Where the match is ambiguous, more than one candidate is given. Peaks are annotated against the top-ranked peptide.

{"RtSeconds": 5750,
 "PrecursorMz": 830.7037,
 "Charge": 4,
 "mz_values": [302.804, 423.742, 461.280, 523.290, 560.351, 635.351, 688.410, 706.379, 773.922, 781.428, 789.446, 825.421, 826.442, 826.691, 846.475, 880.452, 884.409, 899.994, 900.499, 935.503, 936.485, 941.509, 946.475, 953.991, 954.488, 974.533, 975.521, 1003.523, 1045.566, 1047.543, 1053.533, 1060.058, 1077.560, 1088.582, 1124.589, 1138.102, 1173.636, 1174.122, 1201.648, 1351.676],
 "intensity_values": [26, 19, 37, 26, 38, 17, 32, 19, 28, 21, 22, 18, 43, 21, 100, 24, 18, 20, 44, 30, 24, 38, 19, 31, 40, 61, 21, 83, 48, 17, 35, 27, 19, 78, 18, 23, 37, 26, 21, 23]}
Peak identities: 461.280 = y4, 560.351 = y5, 688.410 = y6, 789.446 = y7, 846.475 = y8, 423.742 = y8(2+), 974.533 = y9, 1045.566 = y10, 523.290 = y10(2+), 1201.648 = y12, 899.994 = y17(2+), 935.503 = y18(2+), 941.509 = y27(3+), 635.351 = b6, 1053.533 = b10, 1351.676 = b13, 880.452 = b17(2+), 953.991 = b18(2+), 1003.523 = b19(2+), 1060.058 = b20(2+), 1088.582 = b21(2+), 1138.102 = b22(2+), 1173.636 = b23(2+), 826.442 = precursor-NH3(4+), 826.691 = precursor-NH3(4+) isotope, 954.488 = b18(2+) isotope
ID: IDLGVHVDGFIANVAHTFVIGVAQGTQVTGRK - 0.99
Formula: C149H239N43O43 | Theoretical neutral mass: 3318.7837 Da | Mass error: +0.6 ppm | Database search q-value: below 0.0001 | Protein match: Proliferation-associated protein 2G4 (Pa2g4, P50580) | Residues whose order the peaks leave open: I1-V5, V7-F10, I11-N13, H16-T17, T29-K32

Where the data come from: Sample: Mus musculus. The sample: strain: NRAS-mutated mouse melanoma cells; material: cultured melanoma cells; medium: HAM F-12 with 10% fetal bovine serum; extract: anti-ARAF immunoprecipitation, on-bead tryptic digest. Cleaved with trypsin. Acquired on Q Exactive HF-X with HCD.